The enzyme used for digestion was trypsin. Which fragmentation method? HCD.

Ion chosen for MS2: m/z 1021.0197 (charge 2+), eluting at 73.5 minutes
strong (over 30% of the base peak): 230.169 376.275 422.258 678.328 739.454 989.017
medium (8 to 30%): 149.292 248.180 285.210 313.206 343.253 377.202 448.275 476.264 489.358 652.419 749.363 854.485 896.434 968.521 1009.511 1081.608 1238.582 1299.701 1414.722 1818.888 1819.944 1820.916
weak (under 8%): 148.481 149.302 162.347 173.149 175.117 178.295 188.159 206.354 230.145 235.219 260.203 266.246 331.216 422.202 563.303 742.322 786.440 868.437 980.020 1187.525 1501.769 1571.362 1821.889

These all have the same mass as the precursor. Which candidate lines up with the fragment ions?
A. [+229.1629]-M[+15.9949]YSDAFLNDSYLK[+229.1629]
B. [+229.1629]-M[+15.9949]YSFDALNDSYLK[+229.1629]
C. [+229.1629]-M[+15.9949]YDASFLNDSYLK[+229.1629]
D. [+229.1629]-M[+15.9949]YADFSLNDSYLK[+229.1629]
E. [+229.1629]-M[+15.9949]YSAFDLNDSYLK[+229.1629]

[+229.1629]-M[+15.9949]YSDAFLNDSYLK[+229.1629], candidate A. Matched b and y ions by option: 12 for A, 10 for B, 9 for C, 9 for D and 10 for E.

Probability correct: 0.99
Explained peaks: intact tag 230.169; y(1)+ 376.275; b(1)+ 377.202; y(2)+ 489.358; b(3)-CH4SO+ 563.303; y(3)+ 652.419; b(4)-CH4SO+ 678.328; y(4)+ 739.454; b(4)+ 742.322; b(5)-CH4SO+ 749.363; y(5)+ 854.485; b(6)-CH4SO+ 896.434; y(6)+ 968.521; p-CH4SO++ 989.017; b(7)-CH4SO+ 1009.511; y(7)+ 1081.608; b(9)-CH4SO+ 1238.582; y(9)+ 1299.701; y(10)+ 1414.722; y(11)+ 1501.769